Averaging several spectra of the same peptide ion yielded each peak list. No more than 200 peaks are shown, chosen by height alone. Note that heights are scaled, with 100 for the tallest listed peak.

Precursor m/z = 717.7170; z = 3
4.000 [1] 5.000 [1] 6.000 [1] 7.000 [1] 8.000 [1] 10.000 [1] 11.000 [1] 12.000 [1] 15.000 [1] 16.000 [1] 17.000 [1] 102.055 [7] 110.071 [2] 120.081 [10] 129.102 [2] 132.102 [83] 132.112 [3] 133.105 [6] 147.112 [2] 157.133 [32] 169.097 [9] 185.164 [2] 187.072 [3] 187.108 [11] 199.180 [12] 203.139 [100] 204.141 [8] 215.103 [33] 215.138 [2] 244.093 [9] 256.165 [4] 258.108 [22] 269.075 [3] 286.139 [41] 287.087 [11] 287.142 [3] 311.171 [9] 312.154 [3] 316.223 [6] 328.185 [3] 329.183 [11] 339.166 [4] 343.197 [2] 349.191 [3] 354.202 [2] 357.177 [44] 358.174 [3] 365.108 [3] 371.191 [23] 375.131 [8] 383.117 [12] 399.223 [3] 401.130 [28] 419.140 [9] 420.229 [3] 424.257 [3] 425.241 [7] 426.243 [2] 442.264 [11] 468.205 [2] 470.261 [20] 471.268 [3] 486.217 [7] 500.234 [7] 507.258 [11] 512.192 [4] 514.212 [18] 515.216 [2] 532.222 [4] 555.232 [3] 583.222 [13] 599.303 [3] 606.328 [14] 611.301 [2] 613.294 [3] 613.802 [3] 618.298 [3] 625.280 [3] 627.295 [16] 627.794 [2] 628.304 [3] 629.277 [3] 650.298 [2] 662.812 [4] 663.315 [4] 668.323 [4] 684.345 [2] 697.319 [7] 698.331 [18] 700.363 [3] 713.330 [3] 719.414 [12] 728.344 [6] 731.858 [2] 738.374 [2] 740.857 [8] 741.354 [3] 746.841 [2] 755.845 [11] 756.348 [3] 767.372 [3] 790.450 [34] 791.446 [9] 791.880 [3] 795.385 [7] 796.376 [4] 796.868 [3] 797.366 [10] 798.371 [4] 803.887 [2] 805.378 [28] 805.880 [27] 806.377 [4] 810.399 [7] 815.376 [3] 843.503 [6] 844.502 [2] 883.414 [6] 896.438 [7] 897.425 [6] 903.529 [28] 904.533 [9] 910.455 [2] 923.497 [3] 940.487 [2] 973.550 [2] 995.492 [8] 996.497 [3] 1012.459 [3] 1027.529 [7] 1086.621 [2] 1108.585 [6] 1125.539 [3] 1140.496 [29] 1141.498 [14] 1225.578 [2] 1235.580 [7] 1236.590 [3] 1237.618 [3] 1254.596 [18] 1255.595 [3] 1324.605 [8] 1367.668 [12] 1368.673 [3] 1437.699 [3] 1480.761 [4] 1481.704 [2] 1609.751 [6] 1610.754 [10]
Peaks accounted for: 203.139 = y2, 132.102 = y1, 357.177 = b4, 286.139 = b3, 215.103 = b2, 805.378 = b15²⁺, 805.880 = b15²⁺ 13C, 371.191 = internal DAAI, 258.108 = internal DAA, 470.261 = b5, 442.264 = a5, 187.108 = a2, 329.183 = a4, 1610.754 = b15 13C, 797.366 = b8-H2O, 244.093 = internal NE, 740.857 = b14²⁺, 375.131 = internal MNE, 204.141 = y2 13C, 896.438 = b9-H2O, 102.055 = E immonium, 1027.529 = b10, 1609.751 = b15, 728.344 = b7, 316.223 = y3, 133.105 = y1 13C, 796.376 = b15-H2O²⁺, 512.192 = internal HMNE, 339.166 = b4-H2O, 806.377 = b15²⁺ 13C2, 798.371 = b8-H2O 13C, 256.165 = internal AAI, 358.174 = b4 13C, 741.354 = b14²⁺ 13C, 287.142 = b3 13C, 599.303 = b6, 471.268 = b5 13C, 187.072 = internal DA, 796.868 = b15-H2O²⁺ 13C, 815.376 = b8, 110.071 = H immonium, 731.858 = b14-H2O²⁺
Best match: VDAAIEESVIAHMNELLIAL (secure, 99%)
Elemental formula: C95H159N23O31S
Matched intensity: 48%
Bonds covered: 13 of 19
Protein: Uncharacterized protein YdcY (ydcY, P64455)
Position in protein: 11-30
Protein's organism: Escherichia coli

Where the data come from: The sample is from Escherichia coli. Peptide fragmentation: HCD.